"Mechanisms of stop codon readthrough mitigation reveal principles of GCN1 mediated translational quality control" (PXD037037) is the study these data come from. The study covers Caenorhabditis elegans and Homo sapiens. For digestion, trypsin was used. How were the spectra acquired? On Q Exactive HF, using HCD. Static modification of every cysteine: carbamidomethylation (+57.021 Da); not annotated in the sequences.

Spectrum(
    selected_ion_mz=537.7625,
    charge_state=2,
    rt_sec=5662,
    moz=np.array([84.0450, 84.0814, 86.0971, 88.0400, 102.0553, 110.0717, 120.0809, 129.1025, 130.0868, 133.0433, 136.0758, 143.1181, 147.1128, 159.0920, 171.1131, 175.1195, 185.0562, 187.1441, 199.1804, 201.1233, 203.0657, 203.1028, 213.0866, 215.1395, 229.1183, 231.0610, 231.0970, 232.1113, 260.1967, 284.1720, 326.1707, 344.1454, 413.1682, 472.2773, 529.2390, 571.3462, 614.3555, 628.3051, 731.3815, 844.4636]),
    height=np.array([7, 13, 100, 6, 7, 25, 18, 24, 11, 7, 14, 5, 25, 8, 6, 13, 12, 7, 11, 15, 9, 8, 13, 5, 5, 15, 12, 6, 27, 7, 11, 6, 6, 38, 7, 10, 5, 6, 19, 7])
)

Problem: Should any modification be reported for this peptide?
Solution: No, none to report.

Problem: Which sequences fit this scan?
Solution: DDLCVPDLK, near certain

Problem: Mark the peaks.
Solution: {"imm. L/I": 86.10, "y4+": 472.28, "y2+": 260.20, "y1+": 147.11, "y1-H2O+": 129.10, "y6+": 731.38, "internal-DL-CO": 201.12, "b2+": 231.06, "internal-PD": 213.09, "imm. K-NH3": 84.08, "y1-NH3+": 130.09, "internal-PDL": 326.17, "y5+": 571.35, "a2+": 203.07, "imm. C(cam)": 133.04, "y7+": 844.46, "a1+": 88.04, "b3+": 344.15, "internal-DL": 229.12}

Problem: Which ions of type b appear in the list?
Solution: b2 and b3.

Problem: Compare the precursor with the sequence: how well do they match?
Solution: Calc. m/z 537.7604, error +3.8 ppm.

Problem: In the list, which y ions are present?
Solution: y1, y2, y4, y5, y6 and y7.